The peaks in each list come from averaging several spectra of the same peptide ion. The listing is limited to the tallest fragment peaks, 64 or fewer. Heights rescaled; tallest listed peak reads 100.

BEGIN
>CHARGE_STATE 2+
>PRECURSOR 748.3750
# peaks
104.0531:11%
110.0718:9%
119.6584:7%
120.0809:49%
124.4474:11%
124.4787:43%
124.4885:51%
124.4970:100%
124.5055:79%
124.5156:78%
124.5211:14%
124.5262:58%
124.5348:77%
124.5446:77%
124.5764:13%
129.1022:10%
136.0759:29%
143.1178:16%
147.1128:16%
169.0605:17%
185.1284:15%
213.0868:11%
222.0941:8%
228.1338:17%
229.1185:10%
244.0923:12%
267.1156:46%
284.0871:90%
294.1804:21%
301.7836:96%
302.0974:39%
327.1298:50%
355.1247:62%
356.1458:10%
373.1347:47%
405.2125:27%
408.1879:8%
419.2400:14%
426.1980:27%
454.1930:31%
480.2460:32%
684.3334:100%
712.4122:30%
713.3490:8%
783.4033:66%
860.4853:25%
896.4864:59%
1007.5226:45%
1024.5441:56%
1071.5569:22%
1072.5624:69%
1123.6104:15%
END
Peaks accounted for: y(1) +K 147.1128, y(2) +F 294.1804, y(4) +GT[Formyl] 480.2460, y(6) +GF 684.3334, y(7) +V 783.4033, y(8) +L 896.4864, y(9) +Q 1024.5441, y(10) +V 1123.6104, b(3) +EGD 302.0974, b(4) +A 373.1347, b(7) +VQL 713.3490, y(1)-H2O 129.1022, y(3)-H2O 405.2125, y(9)-NH3 1007.5226, b(2)-H2O 169.0605, b(3)-H2O 284.0871, b(4)-H2O 355.1247, b(5)-H2O 454.1930, internal VQ 228.1338, internal GDA 244.0923, F immonium 120.0809
Top candidate: EGDAVQLVGFGT[Formyl]FK (prob. 99%)
Chemical formula: C68H102N16O22 | Theoretical neutral mass: 1494.7355 Da | Explained intensity: 42% | Source protein: DNA-binding protein HU-alpha (hupA, P0ACF0) | Species: Escherichia coli | Residues whose order the peaks leave open: E1-D3, G9-F10, G11-T12

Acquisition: The biological material was derived from Escherichia coli. MS/MS fragmentation: HCD.